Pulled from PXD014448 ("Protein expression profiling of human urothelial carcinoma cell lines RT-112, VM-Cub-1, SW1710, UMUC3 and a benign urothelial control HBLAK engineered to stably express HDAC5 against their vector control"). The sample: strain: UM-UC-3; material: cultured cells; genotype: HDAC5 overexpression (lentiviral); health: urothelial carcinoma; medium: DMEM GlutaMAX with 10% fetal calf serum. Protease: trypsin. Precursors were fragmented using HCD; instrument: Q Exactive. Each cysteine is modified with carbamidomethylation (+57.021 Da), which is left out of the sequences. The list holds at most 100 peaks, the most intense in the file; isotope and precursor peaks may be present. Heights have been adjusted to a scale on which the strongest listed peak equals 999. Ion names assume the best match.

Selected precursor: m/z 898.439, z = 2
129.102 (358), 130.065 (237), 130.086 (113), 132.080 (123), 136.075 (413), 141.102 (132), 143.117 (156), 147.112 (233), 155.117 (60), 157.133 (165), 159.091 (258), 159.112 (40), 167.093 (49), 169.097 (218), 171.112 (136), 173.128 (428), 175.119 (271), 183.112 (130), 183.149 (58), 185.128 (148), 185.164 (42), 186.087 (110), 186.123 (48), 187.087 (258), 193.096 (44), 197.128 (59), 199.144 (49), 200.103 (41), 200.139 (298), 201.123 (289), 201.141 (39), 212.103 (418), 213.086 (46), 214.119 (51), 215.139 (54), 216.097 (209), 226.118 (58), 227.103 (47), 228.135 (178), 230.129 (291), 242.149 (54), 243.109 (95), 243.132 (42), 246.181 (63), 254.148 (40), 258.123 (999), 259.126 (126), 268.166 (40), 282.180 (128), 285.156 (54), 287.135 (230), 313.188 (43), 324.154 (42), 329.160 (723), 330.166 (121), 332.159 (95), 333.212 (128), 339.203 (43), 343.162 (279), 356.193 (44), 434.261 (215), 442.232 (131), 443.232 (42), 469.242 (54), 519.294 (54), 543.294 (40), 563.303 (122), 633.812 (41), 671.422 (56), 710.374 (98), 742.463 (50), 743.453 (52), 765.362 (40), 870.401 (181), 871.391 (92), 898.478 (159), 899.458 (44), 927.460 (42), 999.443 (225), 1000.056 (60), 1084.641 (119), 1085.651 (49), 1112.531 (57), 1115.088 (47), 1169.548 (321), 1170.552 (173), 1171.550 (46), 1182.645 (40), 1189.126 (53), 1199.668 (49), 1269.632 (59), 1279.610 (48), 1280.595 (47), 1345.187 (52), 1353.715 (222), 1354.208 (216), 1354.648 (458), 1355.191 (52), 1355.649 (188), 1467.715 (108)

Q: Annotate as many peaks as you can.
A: 147.112 y1 +K, 246.181 y2 +V, 333.212 y3 +S, 434.261 y4 +T, 563.303 y5 +E, 710.374 y6 +F, 870.401 y7 +C, 999.443 y8 +E, 1112.531 y9 +L, 1169.548 y10 +G, 1467.715 y13 +LGQ, 258.123 b2 +AW, 329.160 b3 +A, 129.102 y1-H2O, 130.086 y1-NH3, 230.129 a2, 242.149 internal-ALG, 243.109 internal-GQG, 356.193 internal-LGQG, 159.091 immonium W, 259.126 b2 isotope, 330.166 b3 isotope, 1170.552 y10 isotope, 1171.550 y10 2nd isotope

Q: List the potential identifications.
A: AWALGQGLECFETSVK
Match confidence: 0.99

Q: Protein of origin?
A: Intraflagellar transport protein 27 homolog (IFT27, Q9BW83), residues 140 to 155.

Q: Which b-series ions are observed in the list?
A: b2 and b3.